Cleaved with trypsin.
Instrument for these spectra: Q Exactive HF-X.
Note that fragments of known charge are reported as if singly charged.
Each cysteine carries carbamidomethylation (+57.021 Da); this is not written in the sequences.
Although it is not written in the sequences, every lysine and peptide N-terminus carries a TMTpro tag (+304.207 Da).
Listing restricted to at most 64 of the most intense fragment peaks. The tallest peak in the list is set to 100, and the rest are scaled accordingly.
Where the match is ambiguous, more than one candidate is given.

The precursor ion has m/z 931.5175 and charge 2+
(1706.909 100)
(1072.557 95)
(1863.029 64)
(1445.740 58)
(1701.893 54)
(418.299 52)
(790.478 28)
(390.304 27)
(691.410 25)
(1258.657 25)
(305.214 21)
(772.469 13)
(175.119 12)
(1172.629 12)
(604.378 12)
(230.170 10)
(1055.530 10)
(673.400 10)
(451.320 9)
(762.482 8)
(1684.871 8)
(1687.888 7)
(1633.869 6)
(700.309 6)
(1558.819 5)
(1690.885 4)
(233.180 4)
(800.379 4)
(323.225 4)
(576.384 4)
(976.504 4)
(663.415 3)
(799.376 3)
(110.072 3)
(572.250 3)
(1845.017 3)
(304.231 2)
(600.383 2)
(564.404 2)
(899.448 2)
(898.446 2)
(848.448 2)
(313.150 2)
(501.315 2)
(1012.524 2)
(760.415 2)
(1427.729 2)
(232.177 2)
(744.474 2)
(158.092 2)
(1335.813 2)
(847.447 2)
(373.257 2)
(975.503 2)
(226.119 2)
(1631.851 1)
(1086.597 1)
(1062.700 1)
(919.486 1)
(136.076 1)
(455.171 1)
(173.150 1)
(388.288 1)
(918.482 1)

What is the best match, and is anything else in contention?
IWSVPGASCVQVVR
Certainty: high, 99%

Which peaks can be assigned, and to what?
{"158.092": "y1-NH3", "175.119": "y1", "226.119": "int. PGA", "305.214": "cleaved tag", "313.150": "int. PGAS", "373.257": "y3", "390.304": "a1", "418.299": "b1", "501.315": "y4", "572.250": "int. PGASCV", "576.384": "a2", "600.383": "y5", "604.378": "b2", "663.415": "a3", "673.400": "b3-H2O", "691.410": "b3", "760.415": "y6", "762.482": "a4", "772.469": "b4-H2O", "790.478": "b4", "847.447": "y7", "918.482": "y8", "919.486": "y8 isotope", "975.503": "y9", "1055.530": "y10-NH3", "1072.557": "y10", "1258.657": "y12"}